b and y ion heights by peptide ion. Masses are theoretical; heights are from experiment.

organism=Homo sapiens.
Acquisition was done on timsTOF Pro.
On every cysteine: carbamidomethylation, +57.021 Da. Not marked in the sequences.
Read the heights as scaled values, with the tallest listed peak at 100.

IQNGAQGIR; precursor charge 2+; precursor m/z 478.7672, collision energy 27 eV
1. 242.150; 48.8 = b2
2. 288.203; 34.0 = y2
3. 345.224; 50.7 = y3
4. 413.214; 49.3 = b4
5. 473.283; 22.2 = y4
6. 484.251; 31.0 = b5
7. 544.320; 20.2 = y5
8. 601.342; 97.0 = y6
9. 715.385; 100.0 = y7
10. 843.443; 25.1 = y8

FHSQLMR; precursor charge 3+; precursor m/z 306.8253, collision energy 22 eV
1. 285.135; 45.3 = b2
2. 306.159; 89.4 = y2
3. 307.158; 62.6 = b5++
4. 372.167; 100.0 = b3
5. 419.243; 78.7 = y3
6. 613.309; 64.0 = b5

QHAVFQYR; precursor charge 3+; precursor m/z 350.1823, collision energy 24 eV
1. 266.125; 73.4 = b2
2. 337.162; 87.3 = b3
3. 338.182; 85.1 = y2
4. 392.211; 76.6 = y6++
5. 436.230; 100.0 = b4
6. 466.241; 77.6 = y3
7. 613.309; 73.4 = y4
8. 711.357; 56.4 = b6
9. 712.378; 58.5 = y5
10. 783.415; 89.4 = y6

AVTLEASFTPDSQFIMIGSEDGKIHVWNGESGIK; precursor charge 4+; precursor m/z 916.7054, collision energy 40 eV
1. 272.160; 89.3 = b3
2. 385.245; 67.9 = b4
3. 514.287; 65.0 = b5
4. 585.324; 74.3 = b6
5. 590.314; 7.9 = y6
6. 672.356; 87.2 = b7
7. 704.357; 25.7 = y7
8. 712.886; 97.1 = y13++
9. 819.425; 37.9 = b8
10. 834.921; 70.0 = y15++
11. 890.437; 79.3 = y8
12. 906.947; 100.0 = y17++
13. 920.472; 50.7 = b9
14. 963.489; 72.9 = y18++
15. 989.505; 45.0 = y9
16. 1029.010; 57.9 = y19++
17. 1085.552; 48.6 = y20++
18. 1126.564; 47.1 = y10
19. 1159.086; 32.9 = y21++
20. 1324.145; 35.7 = y24++
21. 1372.671; 9.3 = y25++
22. 1496.729; 45.0 = y27++

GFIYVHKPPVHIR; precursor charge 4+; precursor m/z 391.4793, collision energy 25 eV
1. 288.203; 83.3 = y2
2. 311.195; 62.9 = y5++
3. 359.722; 57.5 = y6++
4. 423.237; 37.5 = b7++
5. 423.769; 48.4 = y7++
6. 425.262; 37.1 = y3
7. 481.245; 21.3 = b4
8. 492.299; 40.3 = y8++
9. 524.330; 57.9 = y4
10. 580.313; 29.4 = b5
11. 621.383; 39.4 = y5
12. 718.436; 100.0 = y6
13. 846.531; 44.3 = y7
14. 983.590; 12.7 = y8

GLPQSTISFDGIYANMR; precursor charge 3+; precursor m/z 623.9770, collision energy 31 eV
1. 327.655; 13.2 = y5++
2. 384.197; 20.6 = y6++
3. 396.224; 9.6 = b4
4. 420.202; 6.6 = y3
5. 483.256; 15.3 = b5
6. 491.239; 41.4 = y4
7. 584.304; 8.1 = b6
8. 654.303; 100.0 = y5
9. 697.388; 19.6 = b7
10. 767.387; 13.8 = y6
11. 824.408; 25.5 = y7
12. 850.409; 13.3 = y15++
13. 931.488; 15.6 = b9
14. 939.435; 23.6 = y8
15. 1046.515; 12.5 = b10
16. 1086.504; 5.6 = y9
17. 1103.537; 9.7 = b11
18. 1173.536; 8.6 = y10
19. 1216.621; 10.4 = b12
20. 1474.699; 3.1 = y13

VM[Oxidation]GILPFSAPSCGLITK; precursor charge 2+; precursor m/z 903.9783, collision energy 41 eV
1. 304.133; 71.1 = b3
2. 530.301; 45.2 = b5
3. 875.466; 100.0 = y8
4. 1033.535; 21.2 = y10
5. 1277.656; 65.4 = y12

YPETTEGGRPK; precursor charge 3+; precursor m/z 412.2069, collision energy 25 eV
1. 423.227; 75.0 = y8++
2. 457.288; 25.7 = y4
3. 491.214; 50.7 = b4
4. 514.310; 100.0 = y5
5. 536.275; 86.8 = y10++
6. 592.261; 61.8 = b5
7. 643.352; 66.9 = y6
8. 744.400; 40.4 = y7
9. 845.448; 40.4 = y8
10. 974.490; 36.0 = y9

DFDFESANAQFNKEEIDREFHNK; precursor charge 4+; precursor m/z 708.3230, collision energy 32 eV
1. 263.103; 26.2 = b2
2. 378.130; 100.0 = b3
3. 398.215; 34.7 = y3
4. 473.230; 47.6 = y7++
5. 525.198; 30.0 = b4
6. 529.773; 60.5 = y8++
7. 545.283; 31.4 = y4
8. 654.241; 41.9 = b5
9. 674.326; 59.0 = y5
10. 741.273; 4.3 = b6
11. 779.884; 48.6 = y12++
12. 830.427; 42.9 = y6
13. 917.448; 49.0 = y14++
14. 945.454; 42.4 = y7
15. 952.966; 27.6 = y15++
16. 1045.506; 21.4 = y17++
17. 1089.022; 70.4 = y18++
18. 1153.543; 5.2 = y19++